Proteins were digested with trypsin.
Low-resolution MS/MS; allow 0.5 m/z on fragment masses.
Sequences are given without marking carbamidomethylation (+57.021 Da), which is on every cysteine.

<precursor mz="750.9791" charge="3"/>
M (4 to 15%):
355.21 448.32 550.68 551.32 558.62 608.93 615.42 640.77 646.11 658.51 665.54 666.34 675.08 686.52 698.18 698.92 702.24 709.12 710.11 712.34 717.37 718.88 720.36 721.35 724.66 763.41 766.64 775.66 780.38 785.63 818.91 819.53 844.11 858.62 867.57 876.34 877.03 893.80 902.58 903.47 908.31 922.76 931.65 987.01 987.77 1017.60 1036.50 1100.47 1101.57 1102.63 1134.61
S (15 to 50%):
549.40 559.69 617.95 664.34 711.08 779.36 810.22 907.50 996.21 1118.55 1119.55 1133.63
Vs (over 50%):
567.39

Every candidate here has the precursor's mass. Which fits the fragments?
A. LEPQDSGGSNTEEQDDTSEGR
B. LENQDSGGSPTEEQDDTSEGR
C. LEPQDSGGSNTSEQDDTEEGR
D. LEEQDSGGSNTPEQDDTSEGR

D fits best.

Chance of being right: 99%
Interpreted peaks: 448.32 (y4+), 549.40 (y5+), 559.69 (b11++), 567.39 (y10++), 615.42 (b5+), 617.95 (y11++), 664.34 (y6+), 675.08 (y12++), 702.24 (b6+), 766.64 (y15-H2O++), 775.66 (y15++), 779.36 (y7+), 780.38 (y7+ 13C), 785.63 (b15-H2O++), 818.91 (y16++), 867.57 (y17-H2O++), 876.34 (y17++), 902.58 (b17++), 907.50 (y8+), 908.31 (y8+ 13C), 931.65 (y18-H2O++), 996.21 (y19-H2O++), 1017.60 (b10+), 1036.50 (y9+), 1118.55 (b11+), 1119.55 (b11+ 13C), 1133.63 (y10+), 1134.61 (y10+ 13C)